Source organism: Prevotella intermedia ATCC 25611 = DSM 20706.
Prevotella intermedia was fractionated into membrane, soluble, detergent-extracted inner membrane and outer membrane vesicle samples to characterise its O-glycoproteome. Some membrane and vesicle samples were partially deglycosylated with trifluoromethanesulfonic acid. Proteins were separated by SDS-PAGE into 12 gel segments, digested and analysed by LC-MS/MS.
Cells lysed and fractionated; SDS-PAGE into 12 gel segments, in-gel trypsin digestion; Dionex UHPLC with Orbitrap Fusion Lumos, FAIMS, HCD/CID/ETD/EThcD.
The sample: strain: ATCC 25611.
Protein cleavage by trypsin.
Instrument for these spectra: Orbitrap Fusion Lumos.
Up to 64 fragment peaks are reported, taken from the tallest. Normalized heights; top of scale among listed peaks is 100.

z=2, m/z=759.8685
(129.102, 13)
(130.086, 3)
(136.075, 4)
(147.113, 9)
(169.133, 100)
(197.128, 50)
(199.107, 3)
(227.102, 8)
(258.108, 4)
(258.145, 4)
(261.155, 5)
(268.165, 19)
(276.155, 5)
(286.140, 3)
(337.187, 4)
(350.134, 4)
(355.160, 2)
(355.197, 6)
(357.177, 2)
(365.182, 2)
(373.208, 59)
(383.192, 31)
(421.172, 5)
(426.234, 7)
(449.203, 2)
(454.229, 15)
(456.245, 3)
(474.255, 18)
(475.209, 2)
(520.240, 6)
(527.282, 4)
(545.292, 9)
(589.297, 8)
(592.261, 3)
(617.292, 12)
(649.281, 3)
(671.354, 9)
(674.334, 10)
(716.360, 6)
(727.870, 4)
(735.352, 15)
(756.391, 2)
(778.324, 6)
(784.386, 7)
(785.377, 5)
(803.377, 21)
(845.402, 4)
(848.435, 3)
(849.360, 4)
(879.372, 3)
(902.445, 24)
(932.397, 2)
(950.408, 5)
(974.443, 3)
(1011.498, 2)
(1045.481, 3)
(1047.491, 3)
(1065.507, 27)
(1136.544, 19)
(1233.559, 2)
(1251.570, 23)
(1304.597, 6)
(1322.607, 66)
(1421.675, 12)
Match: PVADAYVEEATPEK [0.90]
Elemental formula: C67H103N15O25; Mass error: -1.6 ppm; Cleavages seen: 13 of 13; Observed mass: 1517.722 Da
Peak labels: 169.133 a2, 1322.607 y12, 373.208 y3, 197.128 b2, 383.192 b4, 1065.507 y9, 902.445 y8, 1251.570 y11, 803.377 y7, 268.165 b3, 1136.544 y10, 474.255 y4, 454.229 b5, 129.102 y1-H2O, 617.292 b6, 1421.675 y13, 674.334 y6, 147.113 y1, 545.292 y5, 227.102 internal PE, 589.297 a6, 426.234 a5, 716.360 b7, 1304.597 y12-H2O, 355.197 y3-H2O, 421.172 internal ADAY, 276.155 y2, 136.075 Imm-Y, 258.108 internal ADA, 350.134 internal DAY, 527.282 y5-H2O, 258.145 y2-H2O, 845.402 b8, 199.107 internal TP, 974.443 b9, 130.086 y1-NH3, 456.245 y4-H2O, 286.140 internal VAD, 1047.491 y9-H2O, 1045.481 b10, 449.203 internal DAYV, 365.182 b4-H2O, 1233.559 y11-H2O, 357.177 internal VADA